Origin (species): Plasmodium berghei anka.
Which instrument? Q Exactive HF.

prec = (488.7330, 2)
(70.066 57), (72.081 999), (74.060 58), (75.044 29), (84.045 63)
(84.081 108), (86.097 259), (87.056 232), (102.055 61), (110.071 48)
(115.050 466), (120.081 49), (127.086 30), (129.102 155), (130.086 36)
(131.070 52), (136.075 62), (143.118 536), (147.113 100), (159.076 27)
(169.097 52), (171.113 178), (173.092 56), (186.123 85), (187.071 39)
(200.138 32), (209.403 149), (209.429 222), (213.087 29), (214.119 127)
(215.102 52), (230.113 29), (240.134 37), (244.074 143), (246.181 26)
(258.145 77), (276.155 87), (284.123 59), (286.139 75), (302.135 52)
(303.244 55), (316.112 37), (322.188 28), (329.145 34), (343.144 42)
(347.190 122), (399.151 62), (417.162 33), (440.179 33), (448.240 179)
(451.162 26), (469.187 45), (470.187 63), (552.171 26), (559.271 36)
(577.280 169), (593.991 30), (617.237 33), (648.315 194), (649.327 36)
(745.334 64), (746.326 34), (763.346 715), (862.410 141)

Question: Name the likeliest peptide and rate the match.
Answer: {"NVEKN[Deamidated]DEK": 0.99}

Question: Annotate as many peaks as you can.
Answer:
  72.081 imm V
  763.346 y6
  87.056 a1
  129.102 y1-H2O
  862.410 y7
  214.119 b2
  84.081 imm K-NH3
  147.113 y1
  276.155 y2
  186.123 a2
  258.145 y2-H2O
  745.334 y6-H2O
  84.045 imm E-H2O
  102.055 imm E
  130.086 y1-NH3
  746.326 y6-NH3

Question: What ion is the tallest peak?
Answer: At m/z 72.081: imm V, corresponding to the immonium ion of valine.